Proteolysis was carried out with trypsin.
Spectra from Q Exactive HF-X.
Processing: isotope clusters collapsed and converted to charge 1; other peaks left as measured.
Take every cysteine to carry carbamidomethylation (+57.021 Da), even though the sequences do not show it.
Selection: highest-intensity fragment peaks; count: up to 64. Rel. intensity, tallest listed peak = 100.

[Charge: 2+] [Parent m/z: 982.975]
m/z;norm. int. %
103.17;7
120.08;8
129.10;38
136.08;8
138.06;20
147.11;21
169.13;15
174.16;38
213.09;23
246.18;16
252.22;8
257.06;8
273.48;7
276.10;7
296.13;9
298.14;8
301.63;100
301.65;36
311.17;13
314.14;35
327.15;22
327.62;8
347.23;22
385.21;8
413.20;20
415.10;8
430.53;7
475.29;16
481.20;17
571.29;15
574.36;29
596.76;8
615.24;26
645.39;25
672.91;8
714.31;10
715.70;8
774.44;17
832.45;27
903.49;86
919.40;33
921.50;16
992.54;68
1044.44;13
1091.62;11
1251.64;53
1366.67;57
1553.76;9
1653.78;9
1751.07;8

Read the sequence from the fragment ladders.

From precursor m/z 982.975 and charge 2+, the neutral mass comes to 1963.935 Da.

y series | from C-terminus | start H2O + H+ (19.018):
y1 147.11: +128.09 = K
y2 246.18: +99.07 = V
y3 347.23: +101.05 = T
y4 475.29: +128.06 = Q
y5 574.36: +99.07 = V
y6 645.39: +71.03 = A
y7 774.44: +129.05 = E
y8 921.50: +147.06 = F
y9 992.54: +71.04 = A
y10 1091.62: +99.08 = V
y11 1251.64: +160.02 = C(+57.02)
y12 1366.67: +115.03 = D
y14 1653.78: +287.11 = perhaps T + W (order unknown)
Beyond the last y ion, up to the whole peptide (MH+): 311.16 = an unread stretch

Take a proton (1.007) as the start and read the b series from the N-terminus:
b(n) 413.20: +412.19 = an unread stretch
b(n) 714.31: +301.11 = perhaps D + W (order unknown)
b(n) 1044.44: +330.13 = an unread stretch

b 413.20 plus y 1653.78 differs from the neutral mass plus two protons by 101.03 = T
b 413.20 plus y 1366.67 differs from the neutral mass plus two protons by 186.08 = W

These singly charged ions give only part of the sequence: <gap 311.16>TWDCVAFEAVQTVK.

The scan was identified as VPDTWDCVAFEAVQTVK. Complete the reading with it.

- VPD: calculated 311.148, observed 311.16
Total: 1963.935 Da calculated, 1963.935 Da from the precursor.

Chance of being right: 0.99
Interpreted peaks: 147.11 y1, 246.18 y2, 347.23 y3, 475.29 y4, 574.36 y5, 645.39 y6, 774.44 y7, 921.50 y8, 992.54 y9, 1091.62 y10, 1251.64 y11, 1366.67 y12, 1653.78 y14, 413.20 b4, 714.31 b6, 1044.44 b9, 129.10 y1-H2O, 903.49 y8-H2O, 169.13 a2, 385.21 a4, 213.09 int. PD, 296.13 int. PDT-H2O, 314.14 int. PDT, 615.24 int. PDTWD, 120.08 imm(F)